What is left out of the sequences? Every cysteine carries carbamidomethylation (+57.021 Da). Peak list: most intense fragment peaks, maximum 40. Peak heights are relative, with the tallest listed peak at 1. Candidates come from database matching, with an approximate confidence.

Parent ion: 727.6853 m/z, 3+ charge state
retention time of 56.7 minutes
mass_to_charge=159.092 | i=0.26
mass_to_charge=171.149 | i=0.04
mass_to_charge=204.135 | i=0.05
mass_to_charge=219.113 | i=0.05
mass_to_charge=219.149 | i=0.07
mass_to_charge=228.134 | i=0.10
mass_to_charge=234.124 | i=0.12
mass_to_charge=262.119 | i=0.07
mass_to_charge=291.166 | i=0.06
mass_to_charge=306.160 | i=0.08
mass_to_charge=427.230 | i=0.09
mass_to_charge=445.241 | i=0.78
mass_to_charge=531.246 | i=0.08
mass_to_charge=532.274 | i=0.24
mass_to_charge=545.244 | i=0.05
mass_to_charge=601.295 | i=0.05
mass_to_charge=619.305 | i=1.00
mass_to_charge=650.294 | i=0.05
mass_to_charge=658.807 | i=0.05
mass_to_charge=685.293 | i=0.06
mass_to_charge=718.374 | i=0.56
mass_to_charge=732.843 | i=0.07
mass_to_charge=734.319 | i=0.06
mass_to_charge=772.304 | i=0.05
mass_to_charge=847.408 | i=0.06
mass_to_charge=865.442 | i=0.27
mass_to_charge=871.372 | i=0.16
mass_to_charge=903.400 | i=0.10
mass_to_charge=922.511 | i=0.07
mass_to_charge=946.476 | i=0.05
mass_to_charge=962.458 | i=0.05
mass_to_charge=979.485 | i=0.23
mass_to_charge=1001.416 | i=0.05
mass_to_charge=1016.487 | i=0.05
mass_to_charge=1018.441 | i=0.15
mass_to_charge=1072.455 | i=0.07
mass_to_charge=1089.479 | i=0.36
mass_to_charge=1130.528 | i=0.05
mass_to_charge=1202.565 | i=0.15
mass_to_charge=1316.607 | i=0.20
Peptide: WFDEHGVFALNFVSSPGSGK
Probability: 0.99
Elemental formula: C102H141N25O29
Error: +0.6 ppm
Matched intensity: 86%
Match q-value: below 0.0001
Source protein: Hydrogenase maturation factor HypB (hypB2, Q7WXM8)
Species: Cupriavidus necator
Peaks accounted for:
159.092  imm W
204.135  y_2
219.113  int(FA)
228.134  int(LN)
234.124  int(NF-CO)
262.119  int(NF)
291.166  y_3
306.160  a_2
427.230  y_5-H2O
445.241  y_5
532.274  y_6
545.244  b_9++
601.295  y_7-H2O
619.305  y_7
650.294  b_11-NH3++
658.807  b_11++
718.374  y_8
772.304  b_6
865.442  y_9
871.372  b_7
962.458  y_10-NH3
979.485  y_10
1018.441  b_8
1089.479  b_9
1202.565  b_10
1316.607  b_11

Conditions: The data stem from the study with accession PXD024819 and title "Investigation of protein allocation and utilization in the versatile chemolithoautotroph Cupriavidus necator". Organism: Cupriavidus necator H16. Conditions of this sample: strain: H16 (DSM 428); genome: GCA_000009285.2; material: whole cells; setting: chemostat steady state; medium: minimal medium, ammonium limitation (fructose carbon source); dilution rate: 0.20 per hour. Digestion enzyme: trypsin. Acquisition: HCD on Q Exactive HF.